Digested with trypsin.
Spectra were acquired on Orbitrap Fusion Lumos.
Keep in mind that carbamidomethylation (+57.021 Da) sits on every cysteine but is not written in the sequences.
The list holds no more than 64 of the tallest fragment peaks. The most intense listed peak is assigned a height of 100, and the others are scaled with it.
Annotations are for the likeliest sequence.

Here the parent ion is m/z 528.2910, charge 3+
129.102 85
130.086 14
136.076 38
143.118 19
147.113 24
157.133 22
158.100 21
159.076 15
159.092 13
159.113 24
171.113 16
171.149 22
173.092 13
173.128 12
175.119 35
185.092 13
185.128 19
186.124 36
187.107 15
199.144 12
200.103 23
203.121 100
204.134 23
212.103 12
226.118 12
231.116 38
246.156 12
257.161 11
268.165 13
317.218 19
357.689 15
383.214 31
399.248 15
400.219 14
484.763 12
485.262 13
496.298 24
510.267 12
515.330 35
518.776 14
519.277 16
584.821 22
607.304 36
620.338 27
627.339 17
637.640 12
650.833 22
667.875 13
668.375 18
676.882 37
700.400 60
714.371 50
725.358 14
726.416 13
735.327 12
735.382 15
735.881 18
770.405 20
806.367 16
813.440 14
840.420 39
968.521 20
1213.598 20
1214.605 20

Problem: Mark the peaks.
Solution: 147.113 y1 +K; 204.134 y2 +G; 317.218 y3 +I; 159.113 y3++; 668.375 y6 +VHD; 840.420 y8 +GD; 968.521 y9 +K; 484.763 y9++; 584.821 y11++ +TV; 620.338 y12++ +A; 676.882 y13++ +I; 726.416 y14++ +V; 231.116 b2 +MV; 129.102 y1-H2O; 130.086 y1-NH3; 186.124 y2-H2O; 187.107 y2-NH3; 667.875 y13-H2O++; 203.121 a2; 400.219 int(VKGD); 485.262 y9++ isotope

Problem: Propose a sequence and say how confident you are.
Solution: MVIATVKGDVHDIGK, probability 99%

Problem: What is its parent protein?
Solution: Methionine synthase (metH, P13009), residues 749 to 763.